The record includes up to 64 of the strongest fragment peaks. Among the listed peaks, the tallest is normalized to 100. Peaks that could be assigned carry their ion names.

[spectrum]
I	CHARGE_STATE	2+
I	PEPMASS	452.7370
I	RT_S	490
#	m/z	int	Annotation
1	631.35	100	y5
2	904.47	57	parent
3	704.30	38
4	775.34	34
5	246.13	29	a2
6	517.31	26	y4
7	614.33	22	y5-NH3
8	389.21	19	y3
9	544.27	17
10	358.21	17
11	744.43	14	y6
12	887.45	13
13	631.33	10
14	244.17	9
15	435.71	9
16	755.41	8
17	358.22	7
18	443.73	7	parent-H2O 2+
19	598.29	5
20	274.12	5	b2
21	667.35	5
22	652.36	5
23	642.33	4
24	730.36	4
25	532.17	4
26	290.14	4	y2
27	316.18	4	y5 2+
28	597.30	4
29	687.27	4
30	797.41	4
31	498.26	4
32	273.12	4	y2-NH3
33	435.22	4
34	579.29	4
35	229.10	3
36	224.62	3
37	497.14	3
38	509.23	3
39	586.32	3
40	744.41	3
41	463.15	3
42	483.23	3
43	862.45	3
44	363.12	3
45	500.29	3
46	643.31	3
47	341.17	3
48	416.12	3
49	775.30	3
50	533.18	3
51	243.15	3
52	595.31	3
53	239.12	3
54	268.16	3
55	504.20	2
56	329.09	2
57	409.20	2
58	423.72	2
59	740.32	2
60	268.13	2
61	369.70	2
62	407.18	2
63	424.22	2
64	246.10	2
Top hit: C[+57.0215]INKVDR
Estimated probability: 99%
Mass error: -0.2 ppm | Intensity explained: 50% | Backbone bonds with an ion: 5 of 6 | Protein match: Large ribosomal subunit assembly factor BipA (bipA, A0A0H3C6J8) | Location: 128-134 | Species: Caulobacter vibrioides

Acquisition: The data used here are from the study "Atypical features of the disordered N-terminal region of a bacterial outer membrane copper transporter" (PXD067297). This one is from Caulobacter vibrioides NA1000. Sample details: strain: NA1000; medium: PYE. The peptides result from digestion with trypsin. Source instrument: timsTOF Pro.